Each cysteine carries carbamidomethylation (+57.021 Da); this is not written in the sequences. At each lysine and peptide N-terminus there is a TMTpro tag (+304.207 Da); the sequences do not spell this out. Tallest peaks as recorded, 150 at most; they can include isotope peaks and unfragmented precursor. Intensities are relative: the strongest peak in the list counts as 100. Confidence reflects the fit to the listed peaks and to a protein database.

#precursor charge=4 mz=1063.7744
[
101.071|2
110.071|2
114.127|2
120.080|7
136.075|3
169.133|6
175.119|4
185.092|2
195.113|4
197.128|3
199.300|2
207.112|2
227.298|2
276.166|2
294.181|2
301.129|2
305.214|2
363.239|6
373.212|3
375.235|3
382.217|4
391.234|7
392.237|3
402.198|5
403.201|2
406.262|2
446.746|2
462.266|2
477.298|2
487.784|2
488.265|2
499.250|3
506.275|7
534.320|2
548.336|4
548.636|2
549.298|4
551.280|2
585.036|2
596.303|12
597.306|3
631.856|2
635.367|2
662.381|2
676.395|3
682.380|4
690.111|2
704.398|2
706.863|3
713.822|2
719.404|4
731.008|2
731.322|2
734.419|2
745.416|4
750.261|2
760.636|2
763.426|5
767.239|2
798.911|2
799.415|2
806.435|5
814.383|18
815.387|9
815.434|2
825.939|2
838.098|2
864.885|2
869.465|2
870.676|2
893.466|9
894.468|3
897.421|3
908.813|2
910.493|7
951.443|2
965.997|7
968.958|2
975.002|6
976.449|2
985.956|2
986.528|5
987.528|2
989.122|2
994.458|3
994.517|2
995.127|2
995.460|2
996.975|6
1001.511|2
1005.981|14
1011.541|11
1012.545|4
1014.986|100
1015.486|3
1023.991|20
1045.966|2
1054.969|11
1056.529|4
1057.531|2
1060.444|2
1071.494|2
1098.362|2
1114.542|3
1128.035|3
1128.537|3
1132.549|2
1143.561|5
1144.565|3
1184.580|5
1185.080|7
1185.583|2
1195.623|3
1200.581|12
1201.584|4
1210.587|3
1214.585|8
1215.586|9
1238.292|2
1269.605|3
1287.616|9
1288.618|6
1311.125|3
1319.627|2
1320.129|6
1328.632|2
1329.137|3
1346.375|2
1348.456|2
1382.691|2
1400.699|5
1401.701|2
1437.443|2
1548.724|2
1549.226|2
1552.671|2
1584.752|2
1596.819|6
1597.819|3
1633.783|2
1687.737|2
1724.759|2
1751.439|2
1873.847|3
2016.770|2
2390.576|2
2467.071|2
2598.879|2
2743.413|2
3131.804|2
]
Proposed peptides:
  GSVQSFTPSPVEY[+79.9663]HSPGLISNSPVLSGSYSSGISSLSR	90%
  GSVQSFTPSPVEYHS[+79.9663]PGLISNSPVLSGSYSSGISSLSR	10%
Too few site-determining ions to place the modification firmly.
Modified residues: phosphorylation on Y13
Elemental formula: C177[13C]7H289N46[15N]2O65P
Precursor mass error: -0.3 ppm
Share of listed intensity explained: 33%
Species: Homo sapiens
Peak assignments for the first candidate: 1200.581 [y12] | 1011.541 [b7] | 893.466 [y9] | 1287.616 [y13] | 1185.080 [b19++ 13C] | 910.493 [b6] | 120.080 [imm F] | 1596.819 [y16] | 1320.129 [b22-NH3++] | 1288.618 [y13 13C] | 402.198 [int(SVQS)] | 1143.561 [y11] | 763.426 [b5] | 1184.580 [b19++] | 806.435 [y8] | 1400.699 [y14] | 1056.529 [y10] | 719.404 [y7] | 1201.584 [y12 13C] | 175.119 [y1] | 1012.545 [b7 13C] | 548.336 [b3] | 549.298 [y5] | 745.416 [b5-H2O] | 1195.623 [b9] | 136.075 [imm Y] | 894.468 [y9 13C] | 1329.137 [b22++ 13C] | 676.395 [b4] | 1597.819 [y16 13C] | 1128.537 [b18++ 13C] | 1128.035 [b18++] | 994.458 [b15++] | 1269.605 [y13-H2O] | 375.235 [y3] | 1144.565 [y11 13C] | 1185.583 [b19++ 13C2] | 1071.494 [b17++] | 1319.627 [b22-H2O++] | 1057.531 [y10 13C] | 994.517 [b7-NH3] | 1328.632 [b22++] | 462.266 [y4] | 798.911 [y16++] | 403.201 [int(SVQS) 13C] | 799.415 [y16++ 13C] | 1382.691 [y14-H2O] | 101.071 [imm Q] | 305.214 [cleaved tag] | 1401.701 [y14 13C] | 662.381 [y6] | 110.071 [imm H]

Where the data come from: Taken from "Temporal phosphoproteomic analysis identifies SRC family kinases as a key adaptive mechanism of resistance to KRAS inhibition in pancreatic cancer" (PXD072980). Derived from Homo sapiens. Sample conditions: strain: SU.86.86; material: pancreatic cancer cells. Digestion protease: trypsin. Acquisition: HCD on Orbitrap Exploris 480.